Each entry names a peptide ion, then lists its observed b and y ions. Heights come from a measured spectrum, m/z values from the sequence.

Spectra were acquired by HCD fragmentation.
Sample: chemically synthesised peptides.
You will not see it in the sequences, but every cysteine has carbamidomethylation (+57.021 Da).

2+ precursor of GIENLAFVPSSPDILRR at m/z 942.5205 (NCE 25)
557.3882 3 y4
792.9465 2 y14++
844.4564 1 b8
943.5320 100 y8
1040.5847 1 y9

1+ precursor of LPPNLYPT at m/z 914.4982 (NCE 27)
211.1441 9 b2
217.1183 4 y2
380.1816 4 y3
422.2398 25 b4
535.3239 27 b5
698.3872 100 b6
704.3614 6 y6
795.4399 3 b7
801.4141 31 y7

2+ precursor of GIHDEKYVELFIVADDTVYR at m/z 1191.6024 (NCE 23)
423.1987 44 b4
538.2984 57 y4
552.2413 59 b5
653.3253 43 y5
680.3362 76 b6
768.3522 26 y6
839.3893 73 y7
843.3995 20 b7
938.4578 55 y8
942.4680 100 b8
1051.5419 57 y9
1071.5105 60 b9
1106.5497 81 y18++
1184.5946 66 b10
1198.6102 56 y10
1311.6943 48 y11
1331.6631 43 b11
1440.7369 61 y12
1543.8156 23 b13
1702.8687 26 y14

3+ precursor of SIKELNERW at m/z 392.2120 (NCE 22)
201.1234 10 b2
205.0972 2 y1
302.6455 2 y4++
329.2183 2 b3
343.1976 1 b6++
361.1983 6 y2
458.2609 9 b4
485.7694 3 b8++
487.7563 100 y7++
490.2408 22 y3
544.2984 13 y8++
571.3450 6 b5
604.2838 16 y4
717.3679 4 y5
846.4105 8 y6

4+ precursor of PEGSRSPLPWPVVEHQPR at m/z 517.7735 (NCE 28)
175.1190 11 y1
227.1026 22 b2
269.1483 17 y4++
272.1717 17 y2
307.6483 11 b6++
333.6695 6 y5++
356.1747 6 b7++
383.2037 22 y6++
400.2303 22 y3
412.7167 67 b8++
415.5560 22 y10+++
461.2431 50 b9++
481.2643 100 y8++
537.2892 44 y4
554.2827 78 b10++
574.3040 17 y9++
602.8091 22 b11++
614.6638 56 y16+++
622.8304 44 y10++
652.3433 28 b12++
657.6780 39 y17+++
666.3318 39 y5
701.8775 6 b13++
765.4002 50 y6
766.3988 22 b14++
824.4261 39 b8
864.4686 11 y7
961.5214 50 y8
1107.5582 11 b10

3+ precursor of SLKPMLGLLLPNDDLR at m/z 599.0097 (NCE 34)
175.1190 5 y1
201.1234 2 b2
288.2030 28 y2
364.2122 2 b7++
365.1799 21 y6++
403.2299 5 y3
420.7542 3 b8++
421.7220 2 y7++
518.2569 3 y4
632.2998 10 y5
670.3956 2 b6
727.4171 16 b7
729.3526 100 y6
840.5012 27 b8
842.4366 11 y7
953.5853 15 b9
955.5208 5 y8
1066.6693 2 b10

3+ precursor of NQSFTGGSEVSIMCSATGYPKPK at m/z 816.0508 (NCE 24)
243.1088 50 b2
244.1656 6 y2
330.1408 8 b3
469.3133 9 y4
578.2569 4 b5
689.3981 5 y6
790.4457 4 y7
906.4370 12 y17++
934.9477 40 y18++
948.5149 6 y9
985.4715 53 y19++
1059.0057 46 y20++
1102.5217 100 y21++
1108.5455 7 y10
1239.5861 7 y11
1352.6702 3 y12
1439.7021 8 y13
1538.7705 2 y14

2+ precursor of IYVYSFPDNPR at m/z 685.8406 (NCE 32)
175.1190 4 y1
272.1717 11 y2
277.1547 100 b2
299.6508 2 y5++
373.1850 3 y6++
376.2231 18 b3
386.2146 29 y3
501.2416 2 y4
598.2944 58 y5
629.2986 1 y10++
745.3628 28 y6
832.3948 65 y7
995.4581 83 y8
1094.5265 50 y9
1257.5898 6 y10